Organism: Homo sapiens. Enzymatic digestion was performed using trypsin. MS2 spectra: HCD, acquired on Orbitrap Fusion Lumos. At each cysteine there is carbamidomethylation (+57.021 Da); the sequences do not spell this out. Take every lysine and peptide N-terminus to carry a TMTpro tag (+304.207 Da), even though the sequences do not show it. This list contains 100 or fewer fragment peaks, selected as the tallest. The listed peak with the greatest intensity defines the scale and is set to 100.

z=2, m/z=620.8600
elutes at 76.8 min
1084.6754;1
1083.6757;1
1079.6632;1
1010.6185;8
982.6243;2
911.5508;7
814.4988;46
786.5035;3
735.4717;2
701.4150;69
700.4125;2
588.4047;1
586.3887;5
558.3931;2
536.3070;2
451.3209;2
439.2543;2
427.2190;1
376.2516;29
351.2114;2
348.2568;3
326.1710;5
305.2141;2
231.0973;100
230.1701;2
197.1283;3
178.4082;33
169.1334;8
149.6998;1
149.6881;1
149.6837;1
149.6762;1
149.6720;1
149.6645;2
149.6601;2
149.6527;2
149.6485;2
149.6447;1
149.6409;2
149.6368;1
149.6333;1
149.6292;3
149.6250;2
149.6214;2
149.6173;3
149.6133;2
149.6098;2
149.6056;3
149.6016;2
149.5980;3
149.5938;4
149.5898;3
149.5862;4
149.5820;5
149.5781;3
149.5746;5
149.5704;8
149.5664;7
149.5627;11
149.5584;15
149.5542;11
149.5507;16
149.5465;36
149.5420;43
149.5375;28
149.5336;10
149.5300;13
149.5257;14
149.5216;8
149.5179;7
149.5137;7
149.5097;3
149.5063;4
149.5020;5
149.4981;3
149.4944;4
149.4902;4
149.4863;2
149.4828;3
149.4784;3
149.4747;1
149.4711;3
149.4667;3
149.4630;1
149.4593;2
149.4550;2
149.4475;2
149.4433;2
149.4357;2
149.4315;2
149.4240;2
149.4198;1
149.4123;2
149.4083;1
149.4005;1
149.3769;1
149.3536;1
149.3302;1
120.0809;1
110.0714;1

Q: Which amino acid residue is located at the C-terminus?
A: Aspartate, symbol D.

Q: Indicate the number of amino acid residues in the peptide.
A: Length: 9 residues.

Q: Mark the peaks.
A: y2 (231.0973), y4 (427.2190), b1 (376.2516), b3 (586.3887), b4 (701.4150), b5 (814.4988), b6 (911.5508), b7 (1010.6185), a1 (348.2568), a3 (558.3931), a5 (786.5035), a7 (982.6243), PLD internal (326.1710), PLDI internal (439.2543), PLDIP internal (536.3070), whole tag (305.2141)

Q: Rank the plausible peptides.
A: APLDIPVPD (confidence 95%)

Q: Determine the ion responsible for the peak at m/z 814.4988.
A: Peak m/z 814.4988 -> b5: the first 5 residues (APLDI), charge 1+.

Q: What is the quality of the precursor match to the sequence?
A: The m/z calculates to 620.8590, so the error is +1.5 ppm.